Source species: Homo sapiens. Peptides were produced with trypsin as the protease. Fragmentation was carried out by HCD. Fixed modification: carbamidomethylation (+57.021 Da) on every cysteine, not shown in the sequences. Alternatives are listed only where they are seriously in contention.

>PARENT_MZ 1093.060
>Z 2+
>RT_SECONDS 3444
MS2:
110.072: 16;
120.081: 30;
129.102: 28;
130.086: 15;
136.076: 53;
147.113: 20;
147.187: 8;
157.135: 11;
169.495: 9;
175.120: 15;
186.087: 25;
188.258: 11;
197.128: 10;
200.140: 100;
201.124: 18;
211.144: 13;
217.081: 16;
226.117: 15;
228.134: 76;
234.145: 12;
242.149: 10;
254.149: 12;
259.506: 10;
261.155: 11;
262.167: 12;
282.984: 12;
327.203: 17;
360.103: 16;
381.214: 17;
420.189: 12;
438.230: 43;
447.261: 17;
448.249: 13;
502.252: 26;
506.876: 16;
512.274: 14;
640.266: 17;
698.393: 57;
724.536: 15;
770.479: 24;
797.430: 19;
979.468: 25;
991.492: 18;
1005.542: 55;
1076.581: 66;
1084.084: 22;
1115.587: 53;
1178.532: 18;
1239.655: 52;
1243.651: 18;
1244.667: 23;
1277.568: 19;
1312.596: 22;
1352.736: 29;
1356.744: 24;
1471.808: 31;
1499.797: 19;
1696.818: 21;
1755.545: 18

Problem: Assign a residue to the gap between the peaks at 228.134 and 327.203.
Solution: A gap of 99.069 fits valine (V), residue mass 99.068.

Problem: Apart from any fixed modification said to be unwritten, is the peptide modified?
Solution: No, none.

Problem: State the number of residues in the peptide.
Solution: Residues: 19.

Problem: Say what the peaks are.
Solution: 200.140 (a2+) | 228.134 (b2+) | 1076.581 (y10+) | 698.393 (y6+) | 1005.542 (y9+) | 136.076 (immonium Y) | 1239.655 (y11+) | 438.230 (y4+) | 120.081 (immonium F) | 1352.736 (y12+) | 129.102 (y1-H2O+) | 147.113 (y1+) | 1499.797 (y13+) | 327.203 (b3+) | 381.214 (y3+) | 110.072 (immonium H) | 360.103 (internal DED) | 130.086 (y1-NH3+) | 234.145 (y2+)

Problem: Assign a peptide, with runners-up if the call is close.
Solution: NIVDEDFLYAGHIFLGFSK, probability 0.90